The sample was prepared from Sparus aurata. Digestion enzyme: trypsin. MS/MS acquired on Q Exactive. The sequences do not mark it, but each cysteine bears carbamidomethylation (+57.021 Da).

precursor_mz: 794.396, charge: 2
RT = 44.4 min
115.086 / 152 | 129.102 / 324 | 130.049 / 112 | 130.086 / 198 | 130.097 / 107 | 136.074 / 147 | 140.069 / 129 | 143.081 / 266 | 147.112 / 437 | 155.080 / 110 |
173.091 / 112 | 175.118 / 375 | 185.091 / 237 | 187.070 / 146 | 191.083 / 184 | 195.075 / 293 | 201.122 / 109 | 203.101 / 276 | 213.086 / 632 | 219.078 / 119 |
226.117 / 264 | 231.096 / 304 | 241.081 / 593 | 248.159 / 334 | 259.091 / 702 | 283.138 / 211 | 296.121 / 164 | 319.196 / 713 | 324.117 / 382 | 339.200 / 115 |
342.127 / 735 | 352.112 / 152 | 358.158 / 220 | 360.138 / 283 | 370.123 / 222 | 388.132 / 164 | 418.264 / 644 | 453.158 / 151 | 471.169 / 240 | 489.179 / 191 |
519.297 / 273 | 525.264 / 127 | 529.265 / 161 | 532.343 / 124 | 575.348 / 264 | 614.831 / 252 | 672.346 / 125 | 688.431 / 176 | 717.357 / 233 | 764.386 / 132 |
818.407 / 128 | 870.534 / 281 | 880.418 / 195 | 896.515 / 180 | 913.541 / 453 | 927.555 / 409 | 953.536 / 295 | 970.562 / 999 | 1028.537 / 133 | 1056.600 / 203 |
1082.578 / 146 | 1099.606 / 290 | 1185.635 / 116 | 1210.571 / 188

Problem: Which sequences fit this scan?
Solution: ETEEEGPQLR[Deamidated]VATK
Certainty: 0.90
Not ruled out: none found

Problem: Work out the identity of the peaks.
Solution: 129.102: y1-H2O, 130.086: y1-NH3, 147.112: y1, 155.080: int GP, 173.091: int AT, 187.070: int EG, 203.101: a2, 213.086: b2-H2O, 226.117: int PQ, 231.096: b2, 241.081: int EE-H2O, 248.159: y2, 259.091: int EE, 283.138: int GPQ, 319.196: y3, 339.200: int PQL, 342.127: b3-H2O, 360.138: b3, 370.123: int EEE-H2O, 388.132: int EEE, 418.264: y4, 471.169: b4-H2O, 489.179: b4, 575.348: y5, 614.831: y11 2+, 688.431: y6, 896.515: y8-NH3, 913.541: y8, 953.536: y9-NH3, 970.562: y9, 1082.578: y10-NH3, 1099.606: y10

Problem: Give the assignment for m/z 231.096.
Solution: That peak, m/z 231.096, is b2: the first 2 residues (ET), charge 1+.

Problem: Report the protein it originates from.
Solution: Coronin (CORO1B, A0A671W8P9), residues 439 to 452.

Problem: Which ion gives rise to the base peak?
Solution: You are looking at y9 at m/z 970.562, which corresponds to the last 9 residues (GPQLRVATK), charge 1+.

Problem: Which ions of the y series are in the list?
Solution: y1, y2, y3, y4, y5, y6, y8, y9, y10 and y11.